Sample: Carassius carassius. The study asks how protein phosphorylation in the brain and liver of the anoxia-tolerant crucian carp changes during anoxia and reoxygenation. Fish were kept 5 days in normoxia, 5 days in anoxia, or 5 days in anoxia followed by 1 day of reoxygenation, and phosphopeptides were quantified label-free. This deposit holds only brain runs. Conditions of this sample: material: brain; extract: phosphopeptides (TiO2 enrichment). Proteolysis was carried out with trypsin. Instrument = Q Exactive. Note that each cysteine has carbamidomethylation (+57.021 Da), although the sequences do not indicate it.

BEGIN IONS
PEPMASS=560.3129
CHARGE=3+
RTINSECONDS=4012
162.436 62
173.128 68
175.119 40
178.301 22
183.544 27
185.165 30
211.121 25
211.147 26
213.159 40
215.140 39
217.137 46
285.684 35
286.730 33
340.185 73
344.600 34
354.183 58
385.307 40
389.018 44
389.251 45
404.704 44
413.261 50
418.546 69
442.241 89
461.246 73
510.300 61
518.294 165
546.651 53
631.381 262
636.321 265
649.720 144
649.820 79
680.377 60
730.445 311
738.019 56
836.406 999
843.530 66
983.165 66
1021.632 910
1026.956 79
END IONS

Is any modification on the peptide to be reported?
No modifications to list.

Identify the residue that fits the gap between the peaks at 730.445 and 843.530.
The spacing of 113.085 matches leucine or isoleucine (L/I), whose residue mass is 113.084.

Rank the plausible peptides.
1. ARVDHGAEIVIETLR - 0.99

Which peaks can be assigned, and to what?
y1 at 175.12; y3 at 389.25; y4 at 518.29; y5 at 631.38; y6 at 730.45; y7 at 843.53; b4 at 442.24; b6 at 636.32; b7++ at 354.18; b8 at 836.41; y7-H2O++ at 413.26; b2-NH3 at 211.12; int IV-CO at 185.17; int IV at 213.16; int TL at 215.14

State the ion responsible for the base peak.
m/z 836.406 represents b8, namely the first 8 residues (ARVDHGAE), charge 1+.

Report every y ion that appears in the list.
y1, y3, y4, y5, y6 and y7.

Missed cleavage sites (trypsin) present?
1 (after R2).

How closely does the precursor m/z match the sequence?
The calculated m/z equals 560.3127; accordingly, the error equals +0.4 ppm.